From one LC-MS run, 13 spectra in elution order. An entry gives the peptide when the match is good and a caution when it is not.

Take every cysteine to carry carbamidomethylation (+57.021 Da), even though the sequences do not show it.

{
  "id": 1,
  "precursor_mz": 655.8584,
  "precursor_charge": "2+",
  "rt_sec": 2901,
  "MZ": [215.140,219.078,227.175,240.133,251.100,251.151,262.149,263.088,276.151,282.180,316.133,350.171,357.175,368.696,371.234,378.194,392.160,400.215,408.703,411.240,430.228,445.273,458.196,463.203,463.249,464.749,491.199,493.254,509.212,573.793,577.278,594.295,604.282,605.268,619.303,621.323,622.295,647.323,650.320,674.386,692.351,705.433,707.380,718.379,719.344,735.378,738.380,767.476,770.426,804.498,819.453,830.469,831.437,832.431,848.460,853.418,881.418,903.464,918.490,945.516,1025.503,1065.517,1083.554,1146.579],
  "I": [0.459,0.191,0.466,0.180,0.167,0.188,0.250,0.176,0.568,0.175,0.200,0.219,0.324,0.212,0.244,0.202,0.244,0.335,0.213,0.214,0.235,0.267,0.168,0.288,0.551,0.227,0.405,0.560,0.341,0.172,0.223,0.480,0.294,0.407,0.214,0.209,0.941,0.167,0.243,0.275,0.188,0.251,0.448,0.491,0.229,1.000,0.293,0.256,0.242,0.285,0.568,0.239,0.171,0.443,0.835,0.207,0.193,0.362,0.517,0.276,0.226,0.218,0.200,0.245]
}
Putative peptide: ILENAGHLPLAY
Assignment confidence: more likely than not, 65%
Fragment matches: {"463.249": "y4", "770.426": "y7", "227.175": "b2", "735.378": "b7", "848.460": "b8", "945.516": "b9", "831.437": "b8-NH3", "464.749": "b9-NH3++", "707.380": "a7"}

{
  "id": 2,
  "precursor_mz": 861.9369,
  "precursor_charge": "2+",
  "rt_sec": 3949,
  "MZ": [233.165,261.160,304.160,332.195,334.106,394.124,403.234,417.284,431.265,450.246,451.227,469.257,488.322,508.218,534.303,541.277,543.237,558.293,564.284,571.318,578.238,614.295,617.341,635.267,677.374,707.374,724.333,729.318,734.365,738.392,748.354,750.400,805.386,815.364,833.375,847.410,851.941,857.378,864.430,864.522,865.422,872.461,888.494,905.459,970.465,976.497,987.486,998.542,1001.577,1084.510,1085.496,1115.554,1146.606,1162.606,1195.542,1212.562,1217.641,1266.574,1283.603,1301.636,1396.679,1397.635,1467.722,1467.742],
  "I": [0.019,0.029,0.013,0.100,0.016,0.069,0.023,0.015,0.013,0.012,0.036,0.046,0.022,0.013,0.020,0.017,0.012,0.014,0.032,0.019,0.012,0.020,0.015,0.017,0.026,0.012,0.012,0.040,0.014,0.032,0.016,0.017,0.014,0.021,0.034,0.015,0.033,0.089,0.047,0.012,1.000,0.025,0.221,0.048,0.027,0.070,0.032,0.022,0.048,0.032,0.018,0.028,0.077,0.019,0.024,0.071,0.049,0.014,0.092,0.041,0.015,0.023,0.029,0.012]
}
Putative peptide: ITSAGMYFLGFPVYR as its M+1 isotope
Assignment confidence: less likely, 35%
Fragment matches: {"534.303": "y4", "738.392": "y6", "998.542": "y8", "724.333": "b7"}

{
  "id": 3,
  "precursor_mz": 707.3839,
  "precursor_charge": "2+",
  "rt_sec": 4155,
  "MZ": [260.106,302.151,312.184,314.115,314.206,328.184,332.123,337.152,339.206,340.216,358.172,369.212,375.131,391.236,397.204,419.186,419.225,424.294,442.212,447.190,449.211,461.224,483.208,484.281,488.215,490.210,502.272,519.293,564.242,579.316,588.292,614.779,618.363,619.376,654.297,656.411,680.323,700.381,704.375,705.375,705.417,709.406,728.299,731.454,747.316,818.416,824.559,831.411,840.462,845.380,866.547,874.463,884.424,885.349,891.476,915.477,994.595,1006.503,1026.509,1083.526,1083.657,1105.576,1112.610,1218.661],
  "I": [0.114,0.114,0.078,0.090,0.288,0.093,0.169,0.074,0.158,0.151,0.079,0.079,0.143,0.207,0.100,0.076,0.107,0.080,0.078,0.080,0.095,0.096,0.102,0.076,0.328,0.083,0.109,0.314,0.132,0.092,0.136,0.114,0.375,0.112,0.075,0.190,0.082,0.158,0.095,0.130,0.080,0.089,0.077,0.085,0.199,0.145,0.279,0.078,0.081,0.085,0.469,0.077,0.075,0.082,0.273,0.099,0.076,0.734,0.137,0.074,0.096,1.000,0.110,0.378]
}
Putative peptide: none found

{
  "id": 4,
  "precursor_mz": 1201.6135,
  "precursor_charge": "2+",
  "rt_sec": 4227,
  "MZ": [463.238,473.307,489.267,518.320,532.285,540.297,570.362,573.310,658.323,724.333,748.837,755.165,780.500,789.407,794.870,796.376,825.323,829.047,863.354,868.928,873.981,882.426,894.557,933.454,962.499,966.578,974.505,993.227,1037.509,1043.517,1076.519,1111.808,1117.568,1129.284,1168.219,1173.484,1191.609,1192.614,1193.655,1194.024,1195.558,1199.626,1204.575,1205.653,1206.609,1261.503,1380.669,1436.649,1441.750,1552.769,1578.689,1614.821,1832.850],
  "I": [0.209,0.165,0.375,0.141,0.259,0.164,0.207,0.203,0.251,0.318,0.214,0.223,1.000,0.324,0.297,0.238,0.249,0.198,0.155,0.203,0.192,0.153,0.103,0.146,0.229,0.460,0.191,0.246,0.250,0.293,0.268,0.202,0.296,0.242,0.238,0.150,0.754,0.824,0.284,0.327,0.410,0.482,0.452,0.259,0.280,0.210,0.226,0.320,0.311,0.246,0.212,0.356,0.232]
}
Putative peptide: FQLGTEIATN[Deamidated]GDSTWPLPVNIK
Assignment confidence: more likely than not, 80%
Fragment matches: {"473.307": "y4", "570.362": "y5", "780.500": "y7", "966.578": "y8", "1441.750": "y13", "789.407": "b7", "1076.519": "b10", "1436.649": "b14", "1832.850": "b17", "658.323": "b6-H2O", "1192.614": "precursor-H2O++"}

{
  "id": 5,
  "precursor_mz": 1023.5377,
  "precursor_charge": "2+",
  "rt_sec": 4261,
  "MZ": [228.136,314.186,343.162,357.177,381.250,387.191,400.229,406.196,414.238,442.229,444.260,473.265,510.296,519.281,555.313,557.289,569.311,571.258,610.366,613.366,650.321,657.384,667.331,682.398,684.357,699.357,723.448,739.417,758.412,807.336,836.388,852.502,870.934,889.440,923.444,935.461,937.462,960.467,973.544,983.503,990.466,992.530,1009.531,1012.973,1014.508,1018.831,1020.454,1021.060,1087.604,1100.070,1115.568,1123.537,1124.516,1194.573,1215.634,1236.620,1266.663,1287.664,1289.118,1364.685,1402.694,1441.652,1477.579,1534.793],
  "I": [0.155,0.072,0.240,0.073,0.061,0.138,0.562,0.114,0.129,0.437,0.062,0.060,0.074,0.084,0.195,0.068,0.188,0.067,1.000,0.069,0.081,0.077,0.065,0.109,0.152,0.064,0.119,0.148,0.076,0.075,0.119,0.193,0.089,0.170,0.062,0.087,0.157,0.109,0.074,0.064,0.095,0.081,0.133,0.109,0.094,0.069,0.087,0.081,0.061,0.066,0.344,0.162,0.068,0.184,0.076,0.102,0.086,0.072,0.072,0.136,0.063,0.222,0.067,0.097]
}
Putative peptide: [Delta:H(2)C(2)]-IGAIMGLGIAYAGSQNDQIK
Assignment confidence: about even, 40%
Fragment matches: {"889.440": "y8", "960.467": "y9", "1123.537": "y10", "1194.573": "y11", "1364.685": "y13", "1534.793": "y15", "381.250": "b4", "569.311": "b6", "682.398": "b7", "739.417": "b8", "852.502": "b9"}

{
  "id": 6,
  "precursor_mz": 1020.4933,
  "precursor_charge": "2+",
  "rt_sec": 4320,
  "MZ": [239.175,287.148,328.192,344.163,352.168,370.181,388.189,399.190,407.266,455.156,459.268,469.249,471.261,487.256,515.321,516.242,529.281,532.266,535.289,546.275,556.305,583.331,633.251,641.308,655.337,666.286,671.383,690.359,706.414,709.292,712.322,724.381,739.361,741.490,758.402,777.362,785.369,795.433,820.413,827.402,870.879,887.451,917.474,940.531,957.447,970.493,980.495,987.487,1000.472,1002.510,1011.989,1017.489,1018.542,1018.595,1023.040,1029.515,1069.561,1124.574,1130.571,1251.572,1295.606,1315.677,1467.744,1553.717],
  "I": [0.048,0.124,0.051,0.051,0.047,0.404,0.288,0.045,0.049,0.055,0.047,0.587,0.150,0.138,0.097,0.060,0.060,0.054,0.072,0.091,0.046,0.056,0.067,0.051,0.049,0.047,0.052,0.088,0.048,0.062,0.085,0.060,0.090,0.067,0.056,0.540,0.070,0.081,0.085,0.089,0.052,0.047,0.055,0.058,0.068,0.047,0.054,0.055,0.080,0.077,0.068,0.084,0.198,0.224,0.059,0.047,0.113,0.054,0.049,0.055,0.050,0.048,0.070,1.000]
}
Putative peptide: [Acetyl]-LMTVPSDSTSGSAGNWLFK
Assignment confidence: about even, 40%
Fragment matches: {"407.266": "y3", "1553.717": "y15", "777.362": "y15++", "388.189": "b3", "487.256": "b4", "690.359": "y5-NH3", "370.181": "b3-H2O", "469.249": "b4-H2O"}

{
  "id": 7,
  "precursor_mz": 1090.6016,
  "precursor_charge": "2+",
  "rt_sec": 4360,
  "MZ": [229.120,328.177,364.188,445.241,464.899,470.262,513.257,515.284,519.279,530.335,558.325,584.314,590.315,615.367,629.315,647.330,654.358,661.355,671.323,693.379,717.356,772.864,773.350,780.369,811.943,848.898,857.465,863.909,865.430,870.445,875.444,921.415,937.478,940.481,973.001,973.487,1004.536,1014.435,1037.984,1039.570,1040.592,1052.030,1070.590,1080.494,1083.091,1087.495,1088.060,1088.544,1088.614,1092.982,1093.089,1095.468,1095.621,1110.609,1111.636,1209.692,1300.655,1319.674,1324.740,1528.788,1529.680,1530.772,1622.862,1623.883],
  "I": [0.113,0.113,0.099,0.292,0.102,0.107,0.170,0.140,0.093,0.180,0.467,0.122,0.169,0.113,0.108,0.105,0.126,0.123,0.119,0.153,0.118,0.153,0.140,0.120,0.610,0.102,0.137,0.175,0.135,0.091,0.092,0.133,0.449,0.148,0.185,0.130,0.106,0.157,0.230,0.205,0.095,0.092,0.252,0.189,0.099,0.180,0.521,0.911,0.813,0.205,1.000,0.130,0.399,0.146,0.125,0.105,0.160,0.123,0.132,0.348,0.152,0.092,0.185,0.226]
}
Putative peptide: [Acetyl]-VFVGLPTTGGVAPAPAIAATEAK
Assignment confidence: less likely, 35%
Fragment matches: {"519.279": "y5", "590.315": "y6", "1039.570": "y11", "1110.609": "y12", "1209.692": "y13", "1622.862": "y18", "811.943": "y18++", "445.241": "b4", "558.325": "b5", "857.465": "b8", "1070.590": "b11", "530.335": "a5"}

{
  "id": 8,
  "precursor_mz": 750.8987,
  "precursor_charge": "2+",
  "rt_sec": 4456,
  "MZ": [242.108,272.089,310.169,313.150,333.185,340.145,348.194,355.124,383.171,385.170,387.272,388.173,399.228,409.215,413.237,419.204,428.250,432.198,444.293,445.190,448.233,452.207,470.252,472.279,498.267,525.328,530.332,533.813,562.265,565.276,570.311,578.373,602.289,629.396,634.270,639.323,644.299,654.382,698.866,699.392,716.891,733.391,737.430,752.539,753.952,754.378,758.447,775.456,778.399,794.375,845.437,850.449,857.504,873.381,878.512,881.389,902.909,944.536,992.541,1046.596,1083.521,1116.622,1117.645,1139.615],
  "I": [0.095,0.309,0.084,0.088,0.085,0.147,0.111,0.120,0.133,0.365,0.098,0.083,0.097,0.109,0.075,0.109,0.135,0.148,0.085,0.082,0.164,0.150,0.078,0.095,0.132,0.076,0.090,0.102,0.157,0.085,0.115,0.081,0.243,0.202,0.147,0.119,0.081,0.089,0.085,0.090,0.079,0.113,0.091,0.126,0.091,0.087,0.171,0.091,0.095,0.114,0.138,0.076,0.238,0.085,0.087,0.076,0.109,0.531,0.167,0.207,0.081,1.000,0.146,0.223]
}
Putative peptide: [Acetyl]-DNLATSVEELVLR
Assignment confidence: highly likely, 85%
Fragment matches: {"387.272": "y3", "629.396": "y5", "758.447": "y6", "857.504": "y7", "944.536": "y8", "1116.622": "y10", "272.089": "b2", "385.170": "b3", "644.299": "b6", "445.190": "internal SVEE"}

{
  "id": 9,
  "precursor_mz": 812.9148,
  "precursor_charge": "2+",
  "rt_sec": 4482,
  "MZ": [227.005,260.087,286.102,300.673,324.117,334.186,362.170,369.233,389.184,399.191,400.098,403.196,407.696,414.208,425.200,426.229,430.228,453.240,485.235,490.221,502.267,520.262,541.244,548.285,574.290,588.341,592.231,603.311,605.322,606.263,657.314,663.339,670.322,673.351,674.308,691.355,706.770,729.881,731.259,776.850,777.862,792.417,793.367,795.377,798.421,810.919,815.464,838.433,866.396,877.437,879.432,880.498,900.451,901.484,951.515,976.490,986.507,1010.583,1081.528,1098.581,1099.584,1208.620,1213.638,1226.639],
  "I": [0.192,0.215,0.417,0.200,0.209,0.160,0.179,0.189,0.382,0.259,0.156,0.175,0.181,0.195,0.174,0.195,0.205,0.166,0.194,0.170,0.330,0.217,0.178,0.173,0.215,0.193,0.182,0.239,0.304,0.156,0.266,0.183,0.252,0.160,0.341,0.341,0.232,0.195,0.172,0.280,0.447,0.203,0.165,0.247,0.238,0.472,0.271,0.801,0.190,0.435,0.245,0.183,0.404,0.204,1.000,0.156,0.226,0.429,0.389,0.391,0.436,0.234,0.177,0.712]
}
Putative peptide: [Acetyl]-ENIQFIFSTALDGK
Assignment confidence: less likely, 20%
Competing matches: [Acetyl]-ENIQFIFSTAIDGK (less likely, 15%)
Mass alone cannot separate the I and L versions.
Fragment matches, taking the likeliest candidate: {"691.355": "y7", "838.433": "y8", "951.515": "y9", "1098.581": "y10", "1226.639": "y11", "286.102": "b2", "399.191": "b3", "674.308": "b5", "673.351": "y7-H2O", "1208.620": "y11-H2O", "605.322": "y11-NH3++", "1099.584": "y10 13C"}

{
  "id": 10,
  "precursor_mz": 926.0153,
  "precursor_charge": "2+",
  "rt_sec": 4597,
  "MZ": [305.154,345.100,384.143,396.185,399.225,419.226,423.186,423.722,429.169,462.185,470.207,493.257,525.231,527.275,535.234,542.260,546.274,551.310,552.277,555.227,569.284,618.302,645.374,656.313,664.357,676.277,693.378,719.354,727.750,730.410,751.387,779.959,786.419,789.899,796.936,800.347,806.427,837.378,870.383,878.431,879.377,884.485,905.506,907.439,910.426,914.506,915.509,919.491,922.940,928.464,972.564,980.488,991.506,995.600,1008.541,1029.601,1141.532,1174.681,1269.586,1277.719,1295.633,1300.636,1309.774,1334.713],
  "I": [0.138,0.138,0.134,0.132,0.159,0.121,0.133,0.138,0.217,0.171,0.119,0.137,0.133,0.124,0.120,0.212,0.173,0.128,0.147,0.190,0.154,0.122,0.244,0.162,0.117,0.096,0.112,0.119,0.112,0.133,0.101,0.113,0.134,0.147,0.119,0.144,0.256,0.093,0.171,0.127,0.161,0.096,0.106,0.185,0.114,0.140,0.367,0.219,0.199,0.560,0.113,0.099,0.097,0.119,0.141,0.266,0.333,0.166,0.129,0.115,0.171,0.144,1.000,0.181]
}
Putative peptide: AQN[Deamidated]NLPLAIELVNEALK
Assignment confidence: about even, 40%
Competing matches: AQNN[Deamidated]LPLAIELVNEALK (less likely, 10%)
Localization is not certain.
Fragment matches, taking the likeliest candidate: {"915.509": "y8", "1309.774": "y12", "429.169": "b4", "542.260": "b5", "1277.719": "b12", "525.231": "b5-NH3", "919.491": "b9-NH3"}

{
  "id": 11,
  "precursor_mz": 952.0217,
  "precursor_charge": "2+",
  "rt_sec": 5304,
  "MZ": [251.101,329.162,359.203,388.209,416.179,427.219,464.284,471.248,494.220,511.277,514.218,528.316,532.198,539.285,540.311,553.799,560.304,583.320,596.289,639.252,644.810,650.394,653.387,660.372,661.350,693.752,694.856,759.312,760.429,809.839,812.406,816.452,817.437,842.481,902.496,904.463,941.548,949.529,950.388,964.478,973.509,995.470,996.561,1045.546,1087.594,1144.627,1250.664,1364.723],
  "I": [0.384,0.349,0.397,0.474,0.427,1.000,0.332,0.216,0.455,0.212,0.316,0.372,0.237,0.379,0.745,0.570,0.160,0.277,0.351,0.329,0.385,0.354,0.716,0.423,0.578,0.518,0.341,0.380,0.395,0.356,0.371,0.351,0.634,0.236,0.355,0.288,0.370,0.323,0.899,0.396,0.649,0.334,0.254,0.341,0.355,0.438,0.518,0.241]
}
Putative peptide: [Acetyl]-LVGDLIYLDVVTLEGNK
Assignment confidence: about even, 40%
Fragment matches: {"560.304": "y5", "661.350": "y6", "760.429": "y7", "1087.594": "y10", "1250.664": "y11", "427.219": "b4", "653.387": "b6", "816.452": "b7"}

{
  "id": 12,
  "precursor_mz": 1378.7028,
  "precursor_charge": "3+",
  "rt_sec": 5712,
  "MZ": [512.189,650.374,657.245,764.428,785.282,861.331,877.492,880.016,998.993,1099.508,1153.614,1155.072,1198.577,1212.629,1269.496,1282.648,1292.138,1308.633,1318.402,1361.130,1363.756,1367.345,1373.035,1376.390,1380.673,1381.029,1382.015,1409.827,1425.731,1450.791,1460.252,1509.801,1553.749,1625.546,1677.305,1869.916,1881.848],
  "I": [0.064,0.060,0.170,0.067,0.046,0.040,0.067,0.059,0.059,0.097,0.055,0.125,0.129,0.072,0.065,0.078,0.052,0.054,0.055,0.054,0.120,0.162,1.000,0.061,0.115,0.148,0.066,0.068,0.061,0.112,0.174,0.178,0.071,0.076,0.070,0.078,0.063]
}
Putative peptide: DLISDNNPM[Oxidation]VVANAVAALAEIQENSSSPIFEINSTTLTK as its M+1 isotope
Assignment confidence: more likely than not, 75%
Competing matches: DLISDNN[Deamidated]PM[Oxidation]VVANAVAALAEIQENSSSPIFEINSTTLTK (less likely, 5%); DLISDN[Deamidated]NPM[Oxidation]VVANAVAALAEIQENSSSPIFEINSTTLTK (less likely, 5%)
A deamidated peptide is hard to tell from a heavier isotope of the unmodified one.
Fragment matches, taking the likeliest candidate: {"650.374": "y6", "764.428": "y7", "877.492": "y8", "1153.614": "y10", "1363.756": "y12", "1450.791": "y13", "1155.072": "y21++", "1282.648": "y24++", "1460.252": "y28++", "1509.801": "y29++"}

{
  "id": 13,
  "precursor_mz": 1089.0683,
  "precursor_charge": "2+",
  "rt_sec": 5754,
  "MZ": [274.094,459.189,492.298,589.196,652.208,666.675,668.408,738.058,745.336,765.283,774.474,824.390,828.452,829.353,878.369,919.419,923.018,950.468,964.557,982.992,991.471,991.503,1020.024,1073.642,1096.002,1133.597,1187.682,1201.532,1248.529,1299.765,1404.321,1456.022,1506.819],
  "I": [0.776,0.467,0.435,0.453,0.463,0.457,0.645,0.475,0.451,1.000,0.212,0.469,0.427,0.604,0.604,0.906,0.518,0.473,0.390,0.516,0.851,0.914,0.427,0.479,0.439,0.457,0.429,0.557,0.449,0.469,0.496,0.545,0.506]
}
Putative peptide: unassigned

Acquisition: The specimen is from Arabidopsis thaliana. The study asks how the kinetochore protein KNL2 is degraded in Arabidopsis and tests the role of the APC/C ubiquitin ligase. Tagged KNL2 was affinity-purified from Arabidopsis suspension cells, and the co-purified proteins were identified by gel-based LC-MS/MS to find interaction partners, including ubiquitin-pathway proteins. Digestion enzyme: trypsin. Source instrument: maXis.